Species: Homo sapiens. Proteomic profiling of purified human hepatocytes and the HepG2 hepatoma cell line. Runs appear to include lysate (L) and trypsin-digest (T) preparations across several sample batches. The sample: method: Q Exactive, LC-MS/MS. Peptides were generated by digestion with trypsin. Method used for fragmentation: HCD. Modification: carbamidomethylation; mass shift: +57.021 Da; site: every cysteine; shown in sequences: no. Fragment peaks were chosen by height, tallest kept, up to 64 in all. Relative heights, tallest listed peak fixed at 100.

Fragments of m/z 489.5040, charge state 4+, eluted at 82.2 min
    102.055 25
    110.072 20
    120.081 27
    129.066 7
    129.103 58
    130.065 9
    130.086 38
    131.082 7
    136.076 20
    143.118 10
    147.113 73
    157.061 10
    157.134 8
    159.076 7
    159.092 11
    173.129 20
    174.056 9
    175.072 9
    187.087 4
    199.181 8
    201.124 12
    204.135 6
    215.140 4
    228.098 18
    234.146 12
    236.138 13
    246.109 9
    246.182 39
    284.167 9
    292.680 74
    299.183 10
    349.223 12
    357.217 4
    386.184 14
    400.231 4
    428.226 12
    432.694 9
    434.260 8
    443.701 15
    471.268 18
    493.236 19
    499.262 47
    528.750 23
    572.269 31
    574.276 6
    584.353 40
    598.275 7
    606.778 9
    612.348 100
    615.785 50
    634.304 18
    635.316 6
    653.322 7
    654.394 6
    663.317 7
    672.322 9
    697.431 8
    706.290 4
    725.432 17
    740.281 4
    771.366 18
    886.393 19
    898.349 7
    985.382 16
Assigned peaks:
mz,ion
147.113,y1+ +K
246.182,y2+ +V
634.304,y6+
771.366,y7+ +H
386.184,y7++
886.393,y8+ +D
443.701,y8++
493.236,y9++ +V
528.750,y10++ +A
572.269,y11++ +S
615.785,y12++ +S
672.322,y13++ +L
299.183,b3+ +AAR
428.226,b4+ +E
499.262,b5+ +A
612.348,b6+ +L
725.432,b7+ +L
129.103,y1-H2O+
130.086,y1-NH3+
357.217,y3-H2O+
606.778,y12-H2O++
663.317,y13-H2O++
400.231,a4+
471.268,a5+
584.353,a6+
131.082,internal-SA-CO
157.061,internal-SS-H2O
159.076,internal-SA
173.129,internal-LS-CO
175.072,internal-SS
201.124,internal-LS
228.098,internal-SSA-H2O
246.109,internal-SSA
102.055,E immonium
110.072,H immonium
Top hit: AAREALLSSAVDHGSDEVK (almost certain, 99%)
Precursor mass error: +5.8 ppm
Intensity explained: 71%
Bonds covered: 13 of 18
Protein's organism: Homo sapiens
Measured neutral mass: 1953.987 Da